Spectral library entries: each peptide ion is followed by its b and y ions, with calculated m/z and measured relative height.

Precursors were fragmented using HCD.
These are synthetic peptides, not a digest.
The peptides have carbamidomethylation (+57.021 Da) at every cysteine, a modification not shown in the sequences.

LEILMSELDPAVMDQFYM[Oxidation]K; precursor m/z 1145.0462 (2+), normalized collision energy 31
m/z 147.113 (I=67) [y1+] | m/z 243.134 (I=800) [b2+] | m/z 294.148 (I=127) [y2+] |
m/z 356.218 (I=999) [b3+] | m/z 457.212 (I=156) [y3+] | m/z 469.302 (I=267) [b4+] |
m/z 600.343 (I=90) [b5+] | m/z 604.280 (I=126) [y4+] | m/z 687.375 (I=76) [b6+] |
m/z 732.339 (I=124) [y5+] | m/z 816.417 (I=51) [b7+] | m/z 847.365 (I=113) [y6+] |
m/z 929.501 (I=39) [b8+] | m/z 978.406 (I=232) [y7+] | m/z 1077.474 (I=115) [y8+] |
m/z 1245.564 (I=662) [y10+] | m/z 1360.591 (I=224) [y11+] | m/z 1473.675 (I=108) [y12+] |
m/z 1602.718 (I=60) [y13+] | m/z 1689.750 (I=112) [y14+]

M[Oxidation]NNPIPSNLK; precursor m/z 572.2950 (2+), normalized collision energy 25
m/z 147.113 (I=76) [y1+] | m/z 260.197 (I=32) [y2+] | m/z 262.086 (I=496) [b2+] |
m/z 374.240 (I=16) [y3+] | m/z 376.129 (I=498) [b3+] | m/z 384.734 (I=27) [y7++] |
m/z 441.756 (I=38) [y8++] | m/z 461.272 (I=39) [y4+] | m/z 473.181 (I=42) [b4+] |
m/z 558.325 (I=882) [y5+] | m/z 586.265 (I=176) [b5+] | m/z 671.409 (I=44) [y6+] |
m/z 768.461 (I=999) [y7+] | m/z 882.504 (I=230) [y8+] | m/z 884.393 (I=13) [b8+] |
m/z 996.547 (I=52) [y9+] | m/z 997.477 (I=17) [b9+]

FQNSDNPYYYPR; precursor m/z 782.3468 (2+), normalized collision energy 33
m/z 175.119 (I=143) [y1+] | m/z 272.172 (I=496) [y2+] | m/z 276.134 (I=472) [b2+] |
m/z 390.177 (I=82) [b3+] | m/z 429.711 (I=47) [y6++] | m/z 435.235 (I=511) [y3+] |
m/z 477.209 (I=18) [b4+] | m/z 592.236 (I=34) [b5+] | m/z 598.298 (I=253) [y4+] |
m/z 706.279 (I=23) [b6+] | m/z 761.362 (I=128) [y5+] | m/z 858.414 (I=999) [y6+] |
m/z 972.457 (I=523) [y7+] | m/z 1087.484 (I=182) [y8+] | m/z 1174.516 (I=255) [y9+] |
m/z 1288.559 (I=633) [y10+]

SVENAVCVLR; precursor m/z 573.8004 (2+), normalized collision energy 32
m/z 175.119 (I=243) [y1+] | m/z 187.108 (I=823) [b2+] | m/z 288.203 (I=198) [y2+] |
m/z 316.150 (I=122) [b3+] | m/z 323.689 (I=40) [y5++] | m/z 359.207 (I=8) [y6++] |
m/z 387.271 (I=187) [y3+] | m/z 416.229 (I=8) [y7++] | m/z 430.193 (I=42) [b4+] |
m/z 480.750 (I=7) [y8++] | m/z 501.230 (I=136) [b5+] | m/z 530.284 (I=52) [y9++] |
m/z 547.302 (I=999) [y4+] | m/z 600.299 (I=9) [b6+] | m/z 646.370 (I=785) [y5+] |
m/z 717.408 (I=450) [y6+] | m/z 760.329 (I=3) [b7+] | m/z 831.451 (I=685) [y7+] |
m/z 960.493 (I=976) [y8+] | m/z 972.482 (I=25) [b9+] | m/z 1059.562 (I=3) [y9+]

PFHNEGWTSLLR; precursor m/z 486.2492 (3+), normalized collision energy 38
m/z 175.119 (I=462) [y1+] | m/z 245.128 (I=34) [b2+] | m/z 248.619 (I=88) [b4++] |
m/z 288.203 (I=255) [y2+] | m/z 295.187 (I=18) [y5++] | m/z 341.651 (I=80) [b6++] |
m/z 382.187 (I=226) [b3+] | m/z 401.287 (I=299) [y3+] | m/z 434.690 (I=29) [b7++] |
m/z 488.319 (I=999) [y4+] | m/z 496.230 (I=105) [b4+] | m/z 589.367 (I=939) [y5+] |
m/z 606.810 (I=14) [y10++] | m/z 625.273 (I=59) [b5+] | m/z 682.294 (I=205) [b6+] |
m/z 775.446 (I=98) [y6+] | m/z 832.468 (I=111) [y7+] | m/z 868.374 (I=37) [b7+] |
m/z 961.510 (I=26) [y8+] | m/z 1075.553 (I=40) [y9+]

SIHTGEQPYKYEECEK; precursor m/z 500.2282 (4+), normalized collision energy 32
m/z 147.113 (I=121) [y1+] | m/z 201.123 (I=37) [b2+] | m/z 248.629 (I=9) [b5++] |
m/z 276.155 (I=45) [y2+] | m/z 313.151 (I=158) [b6++] | m/z 338.182 (I=201) [b3+] |
m/z 377.180 (I=65) [b7++] | m/z 415.853 (I=266) [y9+++] | m/z 425.706 (I=4) [b8++] |
m/z 429.171 (I=19) [y6++] | m/z 436.186 (I=140) [y3+] | m/z 439.230 (I=98) [b4+] |
m/z 493.218 (I=181) [y7++] | m/z 496.251 (I=109) [b5+] | m/z 507.238 (I=6) [b9++] |
m/z 554.243 (I=15) [y13+++] | m/z 565.229 (I=138) [y4+] | m/z 574.750 (I=213) [y8++] |
m/z 599.930 (I=15) [y14+++] | m/z 623.276 (I=999) [y9++] | m/z 625.294 (I=423) [b6+] |
m/z 694.271 (I=163) [y5+] | m/z 717.338 (I=4) [b12++] | m/z 753.353 (I=54) [b7+] |
m/z 830.862 (I=8) [y13++] | m/z 857.335 (I=418) [y6+] | m/z 985.430 (I=239) [y7+] |
m/z 1013.469 (I=5) [b9+] | m/z 1148.493 (I=92) [y8+]

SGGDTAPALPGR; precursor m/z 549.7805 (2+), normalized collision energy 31
m/z 145.061 (I=35) [b2+] | m/z 175.119 (I=17) [y1+] | m/z 202.082 (I=38) [b3+] |
m/z 232.140 (I=6) [y2+] | m/z 305.687 (I=64) [y6++] | m/z 317.109 (I=117) [b4+] |
m/z 329.193 (I=192) [y3+] | m/z 341.206 (I=4) [y7++] | m/z 418.157 (I=37) [b5+] |
m/z 442.277 (I=30) [y4+] | m/z 489.194 (I=70) [b6+] | m/z 513.314 (I=32) [y5+] |
m/z 586.247 (I=2) [b7+] | m/z 610.367 (I=999) [y6+] | m/z 657.284 (I=6) [b8+] |
m/z 681.404 (I=156) [y7+] | m/z 770.368 (I=8) [b9+] | m/z 782.452 (I=92) [y8+] |
m/z 897.479 (I=19) [y9+] | m/z 954.500 (I=14) [y10+] | m/z 1011.522 (I=2) [y11+]